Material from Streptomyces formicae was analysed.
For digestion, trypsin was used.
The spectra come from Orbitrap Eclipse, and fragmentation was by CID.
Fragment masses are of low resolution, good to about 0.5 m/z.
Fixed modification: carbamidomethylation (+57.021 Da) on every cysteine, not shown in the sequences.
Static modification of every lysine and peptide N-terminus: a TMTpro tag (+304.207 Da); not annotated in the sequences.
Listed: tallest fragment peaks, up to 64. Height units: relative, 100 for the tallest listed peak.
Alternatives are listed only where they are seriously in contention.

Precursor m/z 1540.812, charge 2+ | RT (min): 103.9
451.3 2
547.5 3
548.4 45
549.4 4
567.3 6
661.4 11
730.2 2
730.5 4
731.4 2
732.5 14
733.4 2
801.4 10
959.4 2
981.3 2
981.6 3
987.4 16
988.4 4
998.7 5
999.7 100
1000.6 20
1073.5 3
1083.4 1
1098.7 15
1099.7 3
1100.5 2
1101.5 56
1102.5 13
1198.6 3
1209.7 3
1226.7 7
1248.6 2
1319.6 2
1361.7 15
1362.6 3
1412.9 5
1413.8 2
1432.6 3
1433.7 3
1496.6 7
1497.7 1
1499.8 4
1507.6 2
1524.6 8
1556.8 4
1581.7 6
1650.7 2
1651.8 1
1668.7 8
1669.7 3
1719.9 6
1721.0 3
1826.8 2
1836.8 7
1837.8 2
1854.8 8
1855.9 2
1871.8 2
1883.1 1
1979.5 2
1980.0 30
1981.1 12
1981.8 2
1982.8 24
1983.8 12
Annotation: 451.3 y1+, 548.4 y2+, 549.4 y2+ M+1, 567.3 b2+, 661.4 y3+, 730.5 b3+, 731.4 b3+ M+1, 732.5 y4+, 733.4 y4+ M+1, 801.4 b4+, 959.4 a5+, 987.4 b5+, 988.4 b5+ M+1, 999.7 y7+, 1000.6 y7+ M+1, 1073.5 a6+, 1098.7 y8+, 1099.7 y8+ M+1, 1101.5 b6+, 1102.5 b6+ M+1, 1198.6 b7+, 1209.7 y9-NH3+, 1226.7 y9+, 1361.7 b8+, 1362.6 b8+ M+1, 1412.9 y10+, 1413.8 y10+ M+1, 1496.6 a9+, 1499.8 y11+, 1524.6 b9+, 1556.8 y12+, 1581.7 b10+, 1650.7 b11-H2O+, 1668.7 b11+, 1669.7 b11+ M+1, 1719.9 y13+, 1721.0 y13+ M+1, 1836.8 b12-H2O+, 1854.8 b12+, 1855.9 b12+ M+1, 1980.0 y15+, 1981.1 y15+ M+1, 1982.8 b13+, 1983.8 b13+ M+1
Interpretation: FDYAWNPYYGSWQVPGIALPK
Reliability: 99%
Calculated mass: 3079.6093 Da
Matched intensity: 92%
Backbone bonds with an ion: 17 of 20
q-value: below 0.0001
Protein: GH18 domain-containing protein (KY5_6635, A0A291QJM9)
Residues the ladder does not order: F1-D2, P15-I17